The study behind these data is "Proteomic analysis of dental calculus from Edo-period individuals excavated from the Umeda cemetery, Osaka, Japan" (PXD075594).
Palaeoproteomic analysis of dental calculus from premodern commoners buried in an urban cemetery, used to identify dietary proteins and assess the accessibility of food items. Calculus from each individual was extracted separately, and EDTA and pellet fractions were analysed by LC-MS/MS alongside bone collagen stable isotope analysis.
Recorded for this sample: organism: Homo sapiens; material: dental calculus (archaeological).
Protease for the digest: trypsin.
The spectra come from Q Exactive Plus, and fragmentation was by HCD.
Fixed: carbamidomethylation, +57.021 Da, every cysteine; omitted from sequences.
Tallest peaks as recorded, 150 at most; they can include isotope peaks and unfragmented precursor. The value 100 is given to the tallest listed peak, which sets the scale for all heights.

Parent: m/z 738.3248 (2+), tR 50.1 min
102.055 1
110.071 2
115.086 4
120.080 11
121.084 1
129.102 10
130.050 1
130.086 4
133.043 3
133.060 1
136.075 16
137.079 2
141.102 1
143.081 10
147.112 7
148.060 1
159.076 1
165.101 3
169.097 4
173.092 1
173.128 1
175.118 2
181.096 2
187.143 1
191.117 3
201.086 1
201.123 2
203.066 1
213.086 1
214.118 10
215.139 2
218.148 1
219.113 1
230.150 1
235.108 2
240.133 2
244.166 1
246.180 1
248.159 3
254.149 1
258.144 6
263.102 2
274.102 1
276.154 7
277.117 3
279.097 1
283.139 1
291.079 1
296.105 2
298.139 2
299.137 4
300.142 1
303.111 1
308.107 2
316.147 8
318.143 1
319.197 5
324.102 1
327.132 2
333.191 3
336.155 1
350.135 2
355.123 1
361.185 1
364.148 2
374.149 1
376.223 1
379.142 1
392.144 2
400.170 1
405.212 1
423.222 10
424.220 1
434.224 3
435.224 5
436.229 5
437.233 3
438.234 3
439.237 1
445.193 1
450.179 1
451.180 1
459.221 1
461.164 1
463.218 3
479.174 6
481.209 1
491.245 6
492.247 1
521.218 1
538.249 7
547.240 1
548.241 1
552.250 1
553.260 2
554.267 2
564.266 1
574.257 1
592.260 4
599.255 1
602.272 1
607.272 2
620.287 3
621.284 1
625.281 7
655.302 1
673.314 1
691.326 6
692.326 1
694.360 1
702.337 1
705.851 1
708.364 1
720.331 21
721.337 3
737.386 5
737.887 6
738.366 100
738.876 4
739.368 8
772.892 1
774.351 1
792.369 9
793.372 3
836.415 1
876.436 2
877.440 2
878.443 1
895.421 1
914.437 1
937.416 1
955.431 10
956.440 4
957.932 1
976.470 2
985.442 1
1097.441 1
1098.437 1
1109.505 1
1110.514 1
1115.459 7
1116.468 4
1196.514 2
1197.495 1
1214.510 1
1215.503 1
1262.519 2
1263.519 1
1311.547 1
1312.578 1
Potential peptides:
1. AAAFCYTAEGDATK 0.99
Modifications: only the fixed ones
Formula: C63H94N16O23S
Precursor error: -3.2 ppm
Intensity explained: 32%
Precursor neutral mass: 1474.635 Da
Annotated peaks: 102.06 [imm. E]; 115.09 [a2]; 120.08 [imm. F]; 121.08 [imm. F 13C]; 129.10 [y1-H2O]; 130.09 [y1-NH3]; 133.04 [imm. C(cam)]; 136.08 [imm. Y]; 137.08 [imm. Y 13C]; 143.08 [b2]; 147.11 [y1]; 214.12 [b3]; 230.15 [y2-H2O]; 248.16 [y2]; 318.14 [int(YTA-H2O)]; 319.20 [y3]; 333.19 [a4]; 336.16 [int(YTA)]; 361.19 [b4]; 379.14 [int(AFC)]; 434.22 [y4]; 450.18 [int(AAFC)]; 491.25 [y5]; 492.25 [y5 13C]; 521.22 [b5]; 602.27 [y6-H2O]; 620.29 [y6]; 673.31 [y7-H2O]; 691.33 [y7]; 692.33 [y7 13C]; 792.37 [y8]; 793.37 [y8 13C]; 937.42 [y9-H2O]; 955.43 [y9]; 956.44 [y9 13C]; 1098.44 [y10-NH3]; 1115.46 [y10]; 1116.47 [y10 13C]; 1262.52 [y11]; 1263.52 [y11 13C]